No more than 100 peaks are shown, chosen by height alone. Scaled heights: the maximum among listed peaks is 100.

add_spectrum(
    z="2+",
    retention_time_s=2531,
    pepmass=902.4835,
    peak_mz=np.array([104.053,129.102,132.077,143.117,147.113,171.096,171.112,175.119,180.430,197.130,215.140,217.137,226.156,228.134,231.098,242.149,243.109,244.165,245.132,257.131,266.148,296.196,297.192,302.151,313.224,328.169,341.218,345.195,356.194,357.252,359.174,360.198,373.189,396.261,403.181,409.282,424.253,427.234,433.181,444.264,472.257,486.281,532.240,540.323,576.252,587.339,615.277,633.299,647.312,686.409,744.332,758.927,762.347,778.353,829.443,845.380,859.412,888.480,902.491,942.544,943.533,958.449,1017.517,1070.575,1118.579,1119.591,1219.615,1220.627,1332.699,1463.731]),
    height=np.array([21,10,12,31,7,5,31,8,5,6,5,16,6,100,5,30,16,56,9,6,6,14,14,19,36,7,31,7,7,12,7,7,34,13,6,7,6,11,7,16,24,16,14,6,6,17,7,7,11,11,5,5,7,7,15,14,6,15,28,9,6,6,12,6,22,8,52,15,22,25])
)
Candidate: VAGLMITTEAMVTELPK
Match probability: 0.99
Monoisotopic mass: 1802.9522 Da
Matched intensity: 69%
Backbone bonds with an ion: 14 of 16
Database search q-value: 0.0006
Protein's organism: Vibrio anguillarum
Measured neutral mass: 1802.952 Da
Order not shown by the fragments: V1-A2, A10-M11
Fragment matches:
147.113: y1
244.165: y2
357.252: y3
486.281: y4
587.339: y5
686.409: y6
888.480: y8
1017.517: y9
1118.579: y10
1219.615: y11
1332.699: y12
1463.731: y13
171.112: b2
228.134: b3
341.218: b4
472.257: b5
129.102: y1-H2O
226.156: y2-H2O
143.117: a2
313.224: a4
444.264: a5
197.130: int(IT-H2O)
215.140: int(IT)
217.137: int(LM-CO)
231.098: int(TE)
242.149: int(AGL)
245.132: int(LM)
302.151: int(GLM)
373.189: int(AGLM)
403.181: int(TTEA)
104.053: imm M
1119.591: y10 M+1
1220.627: y11 M+1

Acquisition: The study covers Vibrio anguillarum and Elsinorevirus NO16. Sample conditions: material: SDS-PAGE gel band (60 kDa) of purified phage preparation; extract: in-gel trypsin digestion. The proteins had been digested by trypsin. Instrument = Orbitrap Exploris 240; fragmentation = HCD.